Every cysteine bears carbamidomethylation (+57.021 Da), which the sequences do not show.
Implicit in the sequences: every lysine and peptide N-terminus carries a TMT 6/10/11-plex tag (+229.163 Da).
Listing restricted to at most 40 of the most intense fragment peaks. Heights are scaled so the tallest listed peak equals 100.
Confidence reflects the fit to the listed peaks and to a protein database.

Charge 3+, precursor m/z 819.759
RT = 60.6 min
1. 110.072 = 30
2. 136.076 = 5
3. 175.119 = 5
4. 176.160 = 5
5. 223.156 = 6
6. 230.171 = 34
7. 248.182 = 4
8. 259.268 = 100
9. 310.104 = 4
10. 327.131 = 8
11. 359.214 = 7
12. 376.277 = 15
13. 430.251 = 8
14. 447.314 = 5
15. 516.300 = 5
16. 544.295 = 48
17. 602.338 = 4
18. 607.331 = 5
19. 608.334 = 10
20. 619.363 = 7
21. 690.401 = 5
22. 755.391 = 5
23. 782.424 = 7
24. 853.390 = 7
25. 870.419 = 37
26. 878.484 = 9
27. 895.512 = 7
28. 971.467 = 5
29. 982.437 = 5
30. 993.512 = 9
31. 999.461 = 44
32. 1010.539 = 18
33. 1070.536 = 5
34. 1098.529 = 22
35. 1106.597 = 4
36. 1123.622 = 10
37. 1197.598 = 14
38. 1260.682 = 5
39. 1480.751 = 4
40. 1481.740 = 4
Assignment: EANPNDEVVHIDLYKEN
Probability correct: 0.99
Mods: only the fixed ones
Formula: C102[13C]8H171N25[15N]2O36
Share of listed intensity explained: 68%
Bonds covered: 13 of 16
Observed mass: 2456.255 Da
Peptide ends: one end was not made by the enzyme
Order not shown by the fragments: P4-N5, K15-N17
Fragment annotation:
110.072 immonium H
136.076 immonium Y
230.171 cleaved tag
327.131 internal PND
359.214 b1
430.251 b2
516.300 a3
544.295 b3
602.338 y3-NH3
619.363 y3
755.391 b5
782.424 y4
853.390 b6-NH3
870.419 b6
878.484 y5-NH3
895.512 y5
971.467 a7
982.437 b7-NH3
993.512 y6-NH3
999.461 b7
1010.539 y6
1070.536 a8
1098.529 b8
1106.597 y7-NH3
1123.622 y7
1197.598 b9
1260.682 y8

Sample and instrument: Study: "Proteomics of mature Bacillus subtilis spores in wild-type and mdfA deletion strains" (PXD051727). Derived from Bacillus subtilis PY79. The digest was prepared with trypsin. Which instrument? Orbitrap Fusion.